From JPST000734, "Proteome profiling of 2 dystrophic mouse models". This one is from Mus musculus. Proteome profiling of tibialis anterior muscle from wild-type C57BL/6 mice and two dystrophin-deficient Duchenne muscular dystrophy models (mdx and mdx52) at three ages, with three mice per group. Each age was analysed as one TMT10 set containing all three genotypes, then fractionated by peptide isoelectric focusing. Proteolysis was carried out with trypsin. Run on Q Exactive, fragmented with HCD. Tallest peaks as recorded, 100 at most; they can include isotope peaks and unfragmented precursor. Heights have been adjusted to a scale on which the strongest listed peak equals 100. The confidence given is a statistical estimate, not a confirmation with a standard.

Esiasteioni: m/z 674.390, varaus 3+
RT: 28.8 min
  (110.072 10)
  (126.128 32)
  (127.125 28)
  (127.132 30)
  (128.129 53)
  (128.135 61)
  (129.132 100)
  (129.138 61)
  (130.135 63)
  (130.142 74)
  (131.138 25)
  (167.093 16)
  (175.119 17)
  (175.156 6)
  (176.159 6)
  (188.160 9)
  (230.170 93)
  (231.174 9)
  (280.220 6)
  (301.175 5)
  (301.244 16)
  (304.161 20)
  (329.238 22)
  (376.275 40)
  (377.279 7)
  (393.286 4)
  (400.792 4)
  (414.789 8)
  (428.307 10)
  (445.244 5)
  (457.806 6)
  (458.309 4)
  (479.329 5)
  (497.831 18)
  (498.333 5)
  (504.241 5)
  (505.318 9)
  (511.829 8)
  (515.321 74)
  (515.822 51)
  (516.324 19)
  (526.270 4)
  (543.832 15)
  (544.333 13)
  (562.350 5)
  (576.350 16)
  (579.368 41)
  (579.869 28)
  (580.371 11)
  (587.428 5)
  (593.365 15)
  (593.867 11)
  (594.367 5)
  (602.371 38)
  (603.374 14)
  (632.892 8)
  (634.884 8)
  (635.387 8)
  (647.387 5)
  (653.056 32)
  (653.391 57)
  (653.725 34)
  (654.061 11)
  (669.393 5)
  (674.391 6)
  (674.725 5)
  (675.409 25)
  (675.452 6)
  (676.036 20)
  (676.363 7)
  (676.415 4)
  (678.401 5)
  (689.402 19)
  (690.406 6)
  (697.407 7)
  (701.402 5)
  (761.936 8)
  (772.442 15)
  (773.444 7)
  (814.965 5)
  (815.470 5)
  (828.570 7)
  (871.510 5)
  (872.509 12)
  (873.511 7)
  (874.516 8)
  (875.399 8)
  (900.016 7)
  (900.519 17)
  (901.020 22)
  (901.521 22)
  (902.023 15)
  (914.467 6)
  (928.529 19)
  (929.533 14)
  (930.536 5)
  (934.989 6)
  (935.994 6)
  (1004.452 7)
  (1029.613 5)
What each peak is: y1 (376.275); y2 (505.318); y3 (602.371); y4 (689.402); b1 (329.238); b2 (428.307); b3 2+ (393.286); b4 2+ (457.806); b5 2+ (515.321); b6 2+ (543.832); b7 2+ (593.365); y5-CH4SO (772.442); y6-CH4SO (871.510); y7-CH4SO (928.529); a1 (301.244); precursor-CH4SO 3+ (653.056); precursor 3+ (674.391); internal VK[+229.1629]ED (701.402); cleaved tag (230.170); reporter (126.128); reporter (127.125); reporter (127.132); reporter (128.129); reporter (128.135); reporter (129.132); reporter (129.138); reporter (130.135); reporter (130.142); reporter (131.138); cleaved tag 13C (231.174); y1 13C (377.279); b4 2+ 13C (458.309); b5 2+ 13C (515.822); b5 2+ 13C2 (516.324); b6 2+ 13C (544.333); b7 2+ 13C (593.867); b7 2+ 13C2 (594.367); y3 13C (603.374); precursor-CH4SO 3+ 13C (653.391); precursor-CH4SO 3+ 13C2 (653.725); precursor-CH4SO 3+ 13C3 (654.061); precursor 3+ 13C (674.725); y4 13C (690.406); y5-CH4SO 13C (773.444); y7-CH4SO 13C (929.533); y7-CH4SO 13C2 (930.536)
Proposed sequence: [+229.1629]-VVK[+229.1629]EDGVM[+15.9949]SPEK[+229.1629], 99%
Share of listed intensity explained: 70%
From protein: Reticulon-4 (Rtn4, Q99P72)
Position in protein: 336-347
Protein's organism: Mus musculus
Stretches of unproven order: none